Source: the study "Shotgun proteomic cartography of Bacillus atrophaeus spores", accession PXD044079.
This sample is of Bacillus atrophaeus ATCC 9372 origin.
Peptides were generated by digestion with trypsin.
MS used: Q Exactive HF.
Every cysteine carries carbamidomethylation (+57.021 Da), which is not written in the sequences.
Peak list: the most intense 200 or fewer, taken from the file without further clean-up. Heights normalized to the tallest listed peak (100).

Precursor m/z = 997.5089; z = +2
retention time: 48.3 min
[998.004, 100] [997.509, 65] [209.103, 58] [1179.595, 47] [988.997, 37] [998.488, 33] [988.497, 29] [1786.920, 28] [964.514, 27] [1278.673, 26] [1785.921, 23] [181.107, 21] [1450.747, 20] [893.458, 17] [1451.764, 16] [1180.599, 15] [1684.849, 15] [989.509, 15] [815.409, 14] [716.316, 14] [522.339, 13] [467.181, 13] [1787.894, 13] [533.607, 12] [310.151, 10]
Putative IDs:
#1 HATSFTAVTNPTVNSYKR [90%]
Chemical formula: C87H136N26O28
Backbone bonds with an ion: 6 of 17
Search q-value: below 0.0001
From protein: Glutamine synthetase (BATR1942_06540, A0ABM5LWZ5)
Organism: Bacillus atrophaeus
Measured neutral mass: 1993.003 Da
Peak labels:
p²⁺ iso1: 998.004
p²⁺: 997.509
b2: 209.103
y10: 1179.595
p-H2O²⁺ iso1: 988.997
p-H2O²⁺: 988.497
y16 iso1: 1786.920
y8: 964.514
y11: 1278.673
y16: 1785.921
a2: 181.107
y13: 1450.747
y16²⁺: 893.458
y10 iso1: 1180.599
y15: 1684.849
b8: 815.409
b3: 310.151